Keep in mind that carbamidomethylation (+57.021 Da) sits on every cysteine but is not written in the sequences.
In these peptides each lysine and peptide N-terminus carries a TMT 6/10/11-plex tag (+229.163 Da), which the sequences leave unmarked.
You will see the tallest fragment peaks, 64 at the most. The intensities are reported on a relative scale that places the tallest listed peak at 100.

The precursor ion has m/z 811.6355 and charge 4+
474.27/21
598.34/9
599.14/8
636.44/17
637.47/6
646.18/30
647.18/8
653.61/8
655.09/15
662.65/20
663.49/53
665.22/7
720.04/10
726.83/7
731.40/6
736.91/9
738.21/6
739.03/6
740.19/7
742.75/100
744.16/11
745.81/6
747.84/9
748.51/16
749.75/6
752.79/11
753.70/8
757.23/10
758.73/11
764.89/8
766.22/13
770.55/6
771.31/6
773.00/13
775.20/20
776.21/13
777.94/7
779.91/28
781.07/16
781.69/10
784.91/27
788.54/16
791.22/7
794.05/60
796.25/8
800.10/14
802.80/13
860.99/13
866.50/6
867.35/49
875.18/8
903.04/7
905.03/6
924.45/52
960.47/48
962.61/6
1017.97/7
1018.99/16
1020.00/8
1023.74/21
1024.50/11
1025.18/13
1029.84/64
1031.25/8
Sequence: EDGN(+0.98)EEDKENQGDETQGQQPPQRR
ID confidence: probable, 95%
Close rivals: none found
PTMs: deamidation on N4; Formula: C124[13C]8H209N39[15N]2O54; Matched intensity: 31%; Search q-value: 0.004; Precursor neutral mass: 3242.513 Da; Residues the ladder does not order: E1-D2, G3-N4, E6-D7, K8-G12, T15-R24
Marked peaks: 598.34 -> y10++, 742.75 -> y17+++, 924.45 -> y22+++, 474.27 -> b2, 646.18 -> b4, 775.20 -> b5, 903.04 -> b12++, 960.47 -> b13++, 1025.18 -> b14++, 757.23 -> b5-H2O, 647.18 -> b4 13C, 776.21 -> b5 13C

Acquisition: organism=Homo sapiens. Cells and islets lysed, FASP digestion, TMT 11-plex labelling, offline basic pH reversed-phase fractionation into 12 fractions; nanoLC (Accucore C18, 2.5 h gradient) on Orbitrap Fusion with multi-notch SPS-MS3 quantification. Recorded for this sample: run type: fraction series; material: hiPSC-derived pancreatic endocrine cells and adult pancreatic islets (mixed in TMT pool); extract: basic pH reversed-phase peptide fraction. The proteins were cleaved with trypsin. The instrument in this experiment was Orbitrap Fusion; ions were fragmented by CID. MS2 resolution: low (0.5 m/z tolerance).